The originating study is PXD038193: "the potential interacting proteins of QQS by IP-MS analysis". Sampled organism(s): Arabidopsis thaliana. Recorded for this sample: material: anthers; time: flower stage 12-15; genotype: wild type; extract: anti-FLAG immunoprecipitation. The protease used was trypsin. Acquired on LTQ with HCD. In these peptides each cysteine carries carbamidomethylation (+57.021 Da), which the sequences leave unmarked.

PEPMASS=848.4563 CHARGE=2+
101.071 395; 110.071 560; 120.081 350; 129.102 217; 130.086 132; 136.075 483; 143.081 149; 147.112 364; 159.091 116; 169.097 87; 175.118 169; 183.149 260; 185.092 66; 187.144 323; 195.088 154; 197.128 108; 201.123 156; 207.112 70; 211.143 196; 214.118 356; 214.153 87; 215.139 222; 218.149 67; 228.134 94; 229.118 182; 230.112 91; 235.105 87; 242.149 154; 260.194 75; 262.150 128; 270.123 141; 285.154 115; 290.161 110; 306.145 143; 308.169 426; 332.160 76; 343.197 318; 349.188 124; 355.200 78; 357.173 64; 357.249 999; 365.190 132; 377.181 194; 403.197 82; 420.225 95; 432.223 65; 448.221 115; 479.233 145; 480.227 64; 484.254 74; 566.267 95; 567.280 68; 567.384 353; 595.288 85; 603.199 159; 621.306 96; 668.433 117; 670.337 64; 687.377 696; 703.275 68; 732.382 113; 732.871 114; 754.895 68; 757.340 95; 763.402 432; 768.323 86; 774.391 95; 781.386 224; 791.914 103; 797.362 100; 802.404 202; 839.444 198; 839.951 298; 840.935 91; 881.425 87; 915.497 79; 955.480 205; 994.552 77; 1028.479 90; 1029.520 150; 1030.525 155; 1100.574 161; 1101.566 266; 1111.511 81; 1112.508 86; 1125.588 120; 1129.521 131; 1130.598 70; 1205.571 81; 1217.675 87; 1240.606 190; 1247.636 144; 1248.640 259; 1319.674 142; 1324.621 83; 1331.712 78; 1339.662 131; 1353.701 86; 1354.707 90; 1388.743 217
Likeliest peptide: LGHGNSSDLFTPLPIK
P(correct): 99%
Modifications: none
Monoisotopic mass: 1694.8992 Da
Error: -0.7 ppm
From protein: Ultraviolet-B receptor UVR8 (UVR8, Q9FN03)
Location: 100-115
Annotated peaks:
mz,ion
110.07,immonium H
120.08,immonium F
129.10,y1-H2O
130.09,y1-NH3
147.11,y1
260.19,y2
290.16,b3-H2O
308.17,b3
357.25,y3
365.19,b4
479.23,b5
566.27,b6
567.38,y5
668.43,y6
670.34,b13 2+
754.90,y14-NH3 2+
763.40,y14 2+
768.32,b8
791.91,y15 2+
839.44,precursor-H2O 2+
839.95,precursor-NH3 2+
881.43,b9
1028.48,b10
1111.51,b11-H2O
1112.51,b11-NH3
1129.52,b11
1217.68,y11
1331.71,y12
1339.66,b13
1388.74,y13